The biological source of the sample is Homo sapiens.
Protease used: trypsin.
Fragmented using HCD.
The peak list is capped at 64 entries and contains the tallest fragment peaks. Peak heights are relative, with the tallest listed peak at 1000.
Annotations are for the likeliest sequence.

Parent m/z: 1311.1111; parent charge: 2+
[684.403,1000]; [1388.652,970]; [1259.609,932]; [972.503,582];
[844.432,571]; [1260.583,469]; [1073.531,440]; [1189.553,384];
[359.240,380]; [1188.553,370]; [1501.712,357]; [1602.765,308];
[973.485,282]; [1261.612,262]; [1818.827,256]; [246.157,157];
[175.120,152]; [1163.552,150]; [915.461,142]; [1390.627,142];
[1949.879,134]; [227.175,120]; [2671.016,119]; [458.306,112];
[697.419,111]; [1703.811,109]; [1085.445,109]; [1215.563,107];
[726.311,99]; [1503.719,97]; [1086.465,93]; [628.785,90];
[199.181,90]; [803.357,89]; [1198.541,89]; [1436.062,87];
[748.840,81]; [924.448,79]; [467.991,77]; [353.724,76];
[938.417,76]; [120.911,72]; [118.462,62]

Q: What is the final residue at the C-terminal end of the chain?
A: The residue is arginine (R).

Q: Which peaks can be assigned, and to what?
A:
175.120,y1 +R
246.157,y2 +A
359.240,y3 +L
458.306,y4 +V
684.403,y6 +PE
844.432,y7 +C[Carbamidomethyl]
915.461,y8 +A
972.503,y9 +G
1073.531,y10 +T
1188.553,y11 +D
1259.609,y12 +A
1388.652,y13 +E
1501.712,y14 +L
1602.765,y15 +T
1703.811,y16 +T
1818.827,y17 +D
1949.879,y18 +M
227.175,b2 +LL
803.357,b7
1215.563,b11-H2O
199.181,a2
1189.553,y11 iso1

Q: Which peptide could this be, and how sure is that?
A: LLEDSNMDTTLEADTGAC[Carbamidomethyl]PEVLAR
Match probability: 99%

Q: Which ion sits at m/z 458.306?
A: mz=458.306; ion=y4; description=the last 4 residues (VLAR), charge 1+

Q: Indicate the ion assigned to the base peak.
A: The peak at m/z 684.403 is the ion y6, which here means the last 6 residues (PEVLAR), charge 1+.

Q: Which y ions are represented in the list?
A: y1, y2, y3, y4, y6, y7, y8, y9, y10, y11, y12, y13, y14, y15, y16, y17 and y18.